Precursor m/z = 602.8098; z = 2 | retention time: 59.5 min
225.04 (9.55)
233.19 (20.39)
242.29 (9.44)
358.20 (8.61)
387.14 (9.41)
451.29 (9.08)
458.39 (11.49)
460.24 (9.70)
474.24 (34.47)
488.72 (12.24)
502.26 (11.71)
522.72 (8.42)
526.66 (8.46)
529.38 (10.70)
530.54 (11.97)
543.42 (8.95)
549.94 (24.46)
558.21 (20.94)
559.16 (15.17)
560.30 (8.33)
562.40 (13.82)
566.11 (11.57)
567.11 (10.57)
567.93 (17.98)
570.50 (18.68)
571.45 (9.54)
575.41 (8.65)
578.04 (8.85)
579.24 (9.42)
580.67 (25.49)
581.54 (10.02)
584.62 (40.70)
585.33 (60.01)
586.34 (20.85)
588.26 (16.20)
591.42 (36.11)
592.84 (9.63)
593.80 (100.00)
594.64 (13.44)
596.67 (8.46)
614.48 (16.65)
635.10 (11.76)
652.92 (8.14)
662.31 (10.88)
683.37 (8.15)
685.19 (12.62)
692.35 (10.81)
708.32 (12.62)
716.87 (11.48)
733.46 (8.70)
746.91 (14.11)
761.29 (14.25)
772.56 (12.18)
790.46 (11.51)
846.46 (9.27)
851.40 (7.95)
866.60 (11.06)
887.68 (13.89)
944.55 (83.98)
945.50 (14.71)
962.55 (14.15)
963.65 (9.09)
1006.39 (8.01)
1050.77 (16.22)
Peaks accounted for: 543.42 y5 | 614.48 y6 | 772.56 y8 | 887.68 y9 | 944.55 y10 | 529.38 y11 2+ | 591.42 b6 | 866.60 b9 | 502.26 b5-H2O | 233.19 a2 | 593.80 precursor-H2O 2+ | 945.50 y10 isotope
Best candidate: FLGDSAAGM(+15.99)AIK(+8.01)
How sure: 0.99
PTMs: oxidation on M9 and a heavy SILAC label on K12
Elemental formula: C46[13C]6H85N11[15N]2O17S
Precursor mass error: +0.1 ppm
Bond coverage: 7 of 11
From protein: Hypoxia up-regulated protein 1 (Hyou1, Q9JKR6)
Position in protein: 80-91
Taxon: Mus musculus
Observed mass: 1203.605 Da
Order not fixed by the main ion series: S5-A6, G8-M9, A10-K12

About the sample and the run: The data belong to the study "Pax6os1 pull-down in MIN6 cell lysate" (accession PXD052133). Sample organism: Mus musculus. The sample: strain: MIN6; material: cell lysate; treatment: RNA pull-down; bait: Pax6os1 (heavy) mixed with Slc16a1 3' UTR control (light). Cleavage enzyme: trypsin. Spectra from Orbitrap Fusion, fragmentation method CID. Fragments were measured at unit resolution, so match them within 0.5 m/z.